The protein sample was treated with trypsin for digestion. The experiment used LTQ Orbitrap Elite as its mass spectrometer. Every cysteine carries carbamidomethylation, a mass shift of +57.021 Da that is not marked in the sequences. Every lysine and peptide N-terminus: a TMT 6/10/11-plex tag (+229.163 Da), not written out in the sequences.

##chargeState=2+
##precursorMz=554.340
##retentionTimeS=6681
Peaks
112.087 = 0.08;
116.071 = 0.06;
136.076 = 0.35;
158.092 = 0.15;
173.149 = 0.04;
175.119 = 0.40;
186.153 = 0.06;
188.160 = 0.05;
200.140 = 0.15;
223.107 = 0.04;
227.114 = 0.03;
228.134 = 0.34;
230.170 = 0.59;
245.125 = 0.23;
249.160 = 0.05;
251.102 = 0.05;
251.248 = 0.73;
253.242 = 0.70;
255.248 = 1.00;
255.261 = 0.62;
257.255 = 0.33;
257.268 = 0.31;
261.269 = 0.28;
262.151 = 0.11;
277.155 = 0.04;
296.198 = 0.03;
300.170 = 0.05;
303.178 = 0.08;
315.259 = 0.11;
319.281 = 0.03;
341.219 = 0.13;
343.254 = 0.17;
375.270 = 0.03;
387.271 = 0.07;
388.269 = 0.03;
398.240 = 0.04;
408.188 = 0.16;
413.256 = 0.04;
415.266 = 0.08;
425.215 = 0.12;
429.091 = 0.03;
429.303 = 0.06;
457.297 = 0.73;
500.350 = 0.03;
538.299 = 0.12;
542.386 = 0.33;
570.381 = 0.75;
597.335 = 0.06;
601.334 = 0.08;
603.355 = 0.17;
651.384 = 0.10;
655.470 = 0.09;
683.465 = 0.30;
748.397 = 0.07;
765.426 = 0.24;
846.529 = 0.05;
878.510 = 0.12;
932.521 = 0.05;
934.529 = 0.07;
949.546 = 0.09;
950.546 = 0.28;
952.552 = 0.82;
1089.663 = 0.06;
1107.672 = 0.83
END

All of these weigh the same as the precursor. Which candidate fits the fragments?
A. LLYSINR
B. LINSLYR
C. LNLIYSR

Which one? C, LNLIYSR. Matched b and y ion counts: 3 for A, 5 for B and 11 for C.

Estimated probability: 99%
Ion assignments:
1107.672	p
570.381	b3
457.297	b2
230.170	intact tag
175.119	y1
136.076	imm Y
542.386	a3
683.465	b4
765.426	y6
245.125	y2-NH3
343.254	b1
408.188	y3-NH3
158.092	y1-NH3
341.219	int(NLI)
425.215	y3
538.299	y4
262.151	y2
315.259	a1
651.384	y5
655.470	a4
112.087	imm R-NH3
748.397	y6-NH3
429.303	a2
846.529	b5